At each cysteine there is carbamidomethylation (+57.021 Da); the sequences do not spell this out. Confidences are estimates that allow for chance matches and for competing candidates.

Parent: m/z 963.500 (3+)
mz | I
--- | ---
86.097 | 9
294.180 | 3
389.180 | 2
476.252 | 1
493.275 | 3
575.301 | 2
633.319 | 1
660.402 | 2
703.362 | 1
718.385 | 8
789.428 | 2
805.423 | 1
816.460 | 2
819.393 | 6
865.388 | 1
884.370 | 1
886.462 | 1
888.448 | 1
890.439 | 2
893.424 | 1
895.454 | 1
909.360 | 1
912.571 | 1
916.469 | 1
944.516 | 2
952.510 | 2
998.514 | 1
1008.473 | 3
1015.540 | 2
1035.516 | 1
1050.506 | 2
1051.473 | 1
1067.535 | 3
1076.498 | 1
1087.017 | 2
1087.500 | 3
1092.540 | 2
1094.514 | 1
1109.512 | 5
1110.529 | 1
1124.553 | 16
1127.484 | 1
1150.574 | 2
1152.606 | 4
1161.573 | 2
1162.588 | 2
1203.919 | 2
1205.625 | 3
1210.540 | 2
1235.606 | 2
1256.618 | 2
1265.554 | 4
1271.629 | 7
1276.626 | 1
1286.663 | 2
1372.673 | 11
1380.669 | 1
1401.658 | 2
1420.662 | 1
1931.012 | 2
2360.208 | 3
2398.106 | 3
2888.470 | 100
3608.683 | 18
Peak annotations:
mz,ion
86.097,immonium L/I
575.301,y6
703.362,y7
816.460,y8
819.393,b15 2+
944.516,y9
998.514,y10-NH3
1015.540,y10
1092.540,b10
1152.606,y11
1205.625,b11
2360.208,y22
2888.470,precursor
Best candidate: AVFPNPDHTLLPGMFVHAQLQAGVNSK (confidence 90%)
Theoretical neutral mass: 2887.4803 Da; Intensity explained: 48%; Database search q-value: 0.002; Stretches of unproven order: A1-N5, P6-L10, P12-F15, A22-K27

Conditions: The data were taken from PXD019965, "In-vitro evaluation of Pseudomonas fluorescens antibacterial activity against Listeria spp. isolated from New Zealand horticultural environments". The sample derives from Pseudomonas fluorescens. The sample: material: cells; medium: BHI broth; time: 24 h growth; extract: whole-cell lysate, tryptic digest. The protease used was trypsin. Acquired on TripleTOF 6600.